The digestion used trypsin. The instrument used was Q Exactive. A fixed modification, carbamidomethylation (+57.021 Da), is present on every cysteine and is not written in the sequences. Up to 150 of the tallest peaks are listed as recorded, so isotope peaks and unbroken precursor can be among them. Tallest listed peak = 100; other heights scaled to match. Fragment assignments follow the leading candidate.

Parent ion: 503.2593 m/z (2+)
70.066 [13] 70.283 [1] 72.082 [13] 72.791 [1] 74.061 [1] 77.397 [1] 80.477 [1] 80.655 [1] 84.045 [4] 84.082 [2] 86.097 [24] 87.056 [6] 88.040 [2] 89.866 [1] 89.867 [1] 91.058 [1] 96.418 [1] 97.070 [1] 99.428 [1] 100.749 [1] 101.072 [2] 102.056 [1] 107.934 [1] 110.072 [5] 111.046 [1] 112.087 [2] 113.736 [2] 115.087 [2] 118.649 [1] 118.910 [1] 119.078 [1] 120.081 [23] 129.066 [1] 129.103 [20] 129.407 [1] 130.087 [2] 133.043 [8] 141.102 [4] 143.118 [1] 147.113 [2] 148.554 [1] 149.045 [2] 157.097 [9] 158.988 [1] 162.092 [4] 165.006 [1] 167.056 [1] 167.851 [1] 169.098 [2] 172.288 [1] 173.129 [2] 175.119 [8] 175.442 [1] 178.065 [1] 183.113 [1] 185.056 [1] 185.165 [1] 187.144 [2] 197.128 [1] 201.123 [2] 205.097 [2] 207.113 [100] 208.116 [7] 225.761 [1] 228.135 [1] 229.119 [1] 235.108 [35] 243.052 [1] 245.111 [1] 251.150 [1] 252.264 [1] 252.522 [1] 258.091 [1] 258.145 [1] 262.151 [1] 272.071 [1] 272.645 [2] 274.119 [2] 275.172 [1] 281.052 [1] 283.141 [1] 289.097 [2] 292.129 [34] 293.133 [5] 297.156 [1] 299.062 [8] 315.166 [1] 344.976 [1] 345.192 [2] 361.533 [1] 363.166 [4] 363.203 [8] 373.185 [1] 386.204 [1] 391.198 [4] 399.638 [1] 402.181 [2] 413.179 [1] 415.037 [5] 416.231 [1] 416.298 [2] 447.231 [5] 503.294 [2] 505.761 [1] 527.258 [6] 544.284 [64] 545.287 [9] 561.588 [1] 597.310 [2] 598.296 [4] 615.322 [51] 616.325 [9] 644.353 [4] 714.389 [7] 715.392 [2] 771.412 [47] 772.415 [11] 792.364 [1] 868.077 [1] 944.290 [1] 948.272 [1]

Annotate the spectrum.
70.07 immonium P, 72.08 immonium V, 84.05 immonium Q-NH3, 101.07 immonium Q, 112.09 immonium R-NH3, 120.08 immonium F, 129.10 internal GV-CO, 141.10 internal AP-CO, 157.10 internal GV, 169.10 internal AP, 175.12 y(1), 205.10 internal FG, 207.11 a(2), 208.12 a(2) isotope, 228.14 internal GVA, 235.11 b(2), 262.15 y(2), 272.65 y(5)++, 274.12 b(3)-H2O, 283.14 internal PGQ, 292.13 b(3), 293.13 b(3) isotope, 363.20 a(4), 373.19 b(4)-H2O, 391.20 b(4), 447.23 y(4), 527.26 y(5)-NH3, 544.28 y(5), 545.29 y(5) isotope, 597.31 y(6)-H2O, 598.30 b(7)-H2O, 615.32 y(6), 616.33 y(6) isotope, 714.39 y(7), 715.39 y(7) isotope, 771.41 y(8), 772.42 y(8) isotope

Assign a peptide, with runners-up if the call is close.
SFGVAPGQSR
Conf.: 99%

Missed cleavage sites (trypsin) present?
No missed cleavages.

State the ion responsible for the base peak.
The ion a(2) gives the peak at m/z 207.113; it corresponds to the first 2 residues (SF), charge 1+, minus CO.